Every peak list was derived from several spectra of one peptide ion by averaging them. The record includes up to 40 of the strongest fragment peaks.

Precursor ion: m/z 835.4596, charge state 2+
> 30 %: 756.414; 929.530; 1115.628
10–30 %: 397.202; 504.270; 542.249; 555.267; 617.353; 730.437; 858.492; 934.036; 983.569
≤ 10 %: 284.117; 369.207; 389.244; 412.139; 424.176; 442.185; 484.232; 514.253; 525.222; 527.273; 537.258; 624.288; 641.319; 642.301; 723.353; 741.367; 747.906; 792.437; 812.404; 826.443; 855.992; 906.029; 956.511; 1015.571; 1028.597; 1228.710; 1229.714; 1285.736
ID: SAPEGISVAQLLDTLR (prob. 0.99)
Formula: C72H124N20O25
Calculated mass: 1668.9046 Da
Backbone bonds with an ion: 11 of 15
Peak annotations: 389.244: y3, 504.270: y4, 617.353: y5, 730.437: y6, 858.492: y7, 929.530: y8, 1028.597: y9, 1115.628: y10, 1228.710: y11, 1285.736: y12, 756.414: y14++, 442.185: b5, 555.267: b6, 642.301: b7, 741.367: b8, 812.404: b9, 747.906: y14-NH3++, 424.176: b5-H2O, 537.258: b6-H2O, 624.288: b7-H2O, 723.353: b8-H2O, 527.273: a6, 826.443: precursor-H2O++, 284.117: int PEG, 397.202: int PEGI, 484.232: int PEGIS, 1229.714: y11 iso1

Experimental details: Source species: Zea mays. Fragmented by CID.